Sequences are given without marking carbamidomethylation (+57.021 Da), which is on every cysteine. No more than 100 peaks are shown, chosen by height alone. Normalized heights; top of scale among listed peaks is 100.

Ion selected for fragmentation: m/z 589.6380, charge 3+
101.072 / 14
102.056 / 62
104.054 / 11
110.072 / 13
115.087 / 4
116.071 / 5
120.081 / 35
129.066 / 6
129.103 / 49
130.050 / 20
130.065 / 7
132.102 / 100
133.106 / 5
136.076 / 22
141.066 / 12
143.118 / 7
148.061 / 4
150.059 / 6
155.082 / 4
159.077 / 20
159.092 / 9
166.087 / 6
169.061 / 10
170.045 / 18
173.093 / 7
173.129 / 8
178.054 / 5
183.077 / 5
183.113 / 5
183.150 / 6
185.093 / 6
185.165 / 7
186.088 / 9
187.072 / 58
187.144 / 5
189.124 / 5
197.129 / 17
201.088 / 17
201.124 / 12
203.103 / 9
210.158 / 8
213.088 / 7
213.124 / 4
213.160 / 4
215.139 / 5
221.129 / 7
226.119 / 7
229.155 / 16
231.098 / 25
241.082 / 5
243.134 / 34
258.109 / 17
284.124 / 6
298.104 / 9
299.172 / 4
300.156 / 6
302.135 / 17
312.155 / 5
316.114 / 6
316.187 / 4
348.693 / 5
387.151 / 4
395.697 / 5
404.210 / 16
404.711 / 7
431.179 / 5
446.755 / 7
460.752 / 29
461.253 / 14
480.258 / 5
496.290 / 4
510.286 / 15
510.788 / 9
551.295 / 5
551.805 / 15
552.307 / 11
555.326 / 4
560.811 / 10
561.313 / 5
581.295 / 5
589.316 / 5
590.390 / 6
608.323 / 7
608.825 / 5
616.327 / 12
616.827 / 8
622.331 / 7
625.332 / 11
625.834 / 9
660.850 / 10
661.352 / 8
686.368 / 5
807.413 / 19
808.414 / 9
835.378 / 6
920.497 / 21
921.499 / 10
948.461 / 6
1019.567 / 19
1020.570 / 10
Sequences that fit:
- KVHDAAGQLVTEAEGEL, 99%
Explained intensity: 51%
Bonds covered: 10 of 16
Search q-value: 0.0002
Protein match: Uncharacterized protein (BOX15_Mlig010854g1, A0A267G8C8)
Species: Macrostomum lignano
Observed mass: 1765.892 Da
Order not fixed by the main ion series: K1-D4, G7-Q8, E14-E16
Annotation:
- 132.102: y1
- 102.056: E immonium
- 243.134: y2-H2O
- 460.752: b9++
- 920.497: b9
- 1019.567: b10
- 807.413: b8
- 302.135: internal TEA
- 258.109: internal DAA
- 404.210: b8++
- 510.286: b10++
- 551.805: b11-H2O++
- 461.253: b9++ 13C
- 101.072: Q immonium
- 110.072: H immonium
- 616.327: b12-H2O++
- 625.332: b12++
- 552.307: b11-H2O++ 13C
- 560.811: b11++
- 921.499: b9 13C
- 660.850: b13++
- 1020.570: b10 13C
- 808.414: b8 13C
- 298.104: internal EGE-H2O
- 510.788: b10++ 13C
- 625.834: b12++ 13C
- 210.158: b2-H2O
- 616.827: b12-H2O++ 13C
- 661.352: b13++ 13C
- 404.711: b8++ 13C
- 622.331: b6
- 284.124: internal TEA-H2O
- 300.156: y3-H2O
- 316.114: internal EGE
- 133.106: y1 13C
- 561.313: b11++ 13C
- 431.179: internal TEAE
- 395.697: b8-NH3++
- 480.258: b4
- 551.295: b5
- 387.151: internal EAEG
- 299.172: internal GQL

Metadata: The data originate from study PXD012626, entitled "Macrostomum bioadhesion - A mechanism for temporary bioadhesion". Species of origin: Macrostomum lignano. Sample details: strain: DV1; material: tail tissue; extract: deglycosylated. Digestion of the proteins employed Lys-N. Peptides were fragmented with HCD and the spectra were recorded on Q Exactive.